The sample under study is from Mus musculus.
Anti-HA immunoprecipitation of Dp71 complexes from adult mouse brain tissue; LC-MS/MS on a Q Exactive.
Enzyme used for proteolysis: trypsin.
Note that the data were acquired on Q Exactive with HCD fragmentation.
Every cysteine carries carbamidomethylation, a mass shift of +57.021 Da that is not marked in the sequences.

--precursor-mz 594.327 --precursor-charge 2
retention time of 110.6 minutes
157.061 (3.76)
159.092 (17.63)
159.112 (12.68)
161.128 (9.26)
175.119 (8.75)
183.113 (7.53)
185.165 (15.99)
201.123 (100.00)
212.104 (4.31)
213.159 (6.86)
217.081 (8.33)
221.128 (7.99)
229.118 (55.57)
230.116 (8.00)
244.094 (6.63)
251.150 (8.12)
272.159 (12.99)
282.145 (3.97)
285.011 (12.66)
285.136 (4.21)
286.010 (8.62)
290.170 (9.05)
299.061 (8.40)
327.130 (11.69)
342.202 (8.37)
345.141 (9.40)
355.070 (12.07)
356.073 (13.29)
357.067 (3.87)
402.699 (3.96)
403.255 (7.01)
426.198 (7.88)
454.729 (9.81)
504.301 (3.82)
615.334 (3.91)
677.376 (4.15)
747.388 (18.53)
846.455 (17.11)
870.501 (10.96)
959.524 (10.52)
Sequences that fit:
1) DLLVDQTIE(me)K	highly likely
Formula: C52H90N12O19; Explained intensity: 58%; Backbone bonds with an ion: 6 of 9; Precursor neutral mass: 1186.639 Da; Order not shown by the fragments: D1-L2, D5-Q6, E9-K10
Ions assigned:
ion	m/z
LV-CO internal	185.165
a2	201.123
LV internal	213.159
b2	229.118
DQ internal	244.094
y2-H2O	272.159
y2	290.170
DQT-H2O internal	327.130
b3	342.202
DQT internal	345.141
y3	403.255
y4	504.301
y5-NH3	615.334
y6	747.388
y7	846.455